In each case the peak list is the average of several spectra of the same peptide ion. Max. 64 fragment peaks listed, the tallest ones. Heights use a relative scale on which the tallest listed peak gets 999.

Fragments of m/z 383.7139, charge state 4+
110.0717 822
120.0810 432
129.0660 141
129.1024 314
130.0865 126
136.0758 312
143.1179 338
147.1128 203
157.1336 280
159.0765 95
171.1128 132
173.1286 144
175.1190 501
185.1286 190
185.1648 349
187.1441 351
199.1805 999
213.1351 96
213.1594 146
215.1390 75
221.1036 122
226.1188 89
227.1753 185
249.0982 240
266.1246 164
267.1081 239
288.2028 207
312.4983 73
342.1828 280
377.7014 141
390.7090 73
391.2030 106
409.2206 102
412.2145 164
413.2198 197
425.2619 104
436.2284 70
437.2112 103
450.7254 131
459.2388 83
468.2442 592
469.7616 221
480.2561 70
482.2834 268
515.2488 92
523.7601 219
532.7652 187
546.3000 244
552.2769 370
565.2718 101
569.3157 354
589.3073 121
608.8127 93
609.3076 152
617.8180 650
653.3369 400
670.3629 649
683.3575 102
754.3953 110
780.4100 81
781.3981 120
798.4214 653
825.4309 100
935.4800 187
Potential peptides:
1. IIAGLEHQTSGHIR, confident, 99%
Backbone bonds with an ion: 12 of 13
Residues the ladder does not order: none
Fragment matches: 199.1805 a2, 110.0717 Imm-H, 798.4214 y7, 617.8180 y11++, 670.3629 y6, 468.2442 y8++, 175.1190 y1, 653.3369 y12++, 569.3157 y5, 143.1179 internal-GL-CO, 157.1336 internal-IA-CO, 482.2834 y4, 249.0982 internal-EH-H2O, 267.1081 internal-EH, 523.7601 y9-H2O++, 288.2028 y2, 185.1286 internal-IA, 935.4800 y8, 532.7652 y9++, 227.1753 b2, 412.2145 y11+++, 266.1246 internal-HQ, 609.3076 y11-NH3++, 129.0660 internal-AG, 171.1128 internal-GL, 589.3073 y10++, 781.3981 y7-NH3, 391.2030 y7-NH3++, 425.2619 y3, 437.2112 internal-GLEH, 213.1351 y3++, 608.8127 y11-H2O++, 459.2388 y8-H2O++, 780.4100 y7-H2O, 312.4983 y8+++, 390.7090 y7-H2O++

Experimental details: Taxon: Escherichia coli. Which fragmentation method? HCD.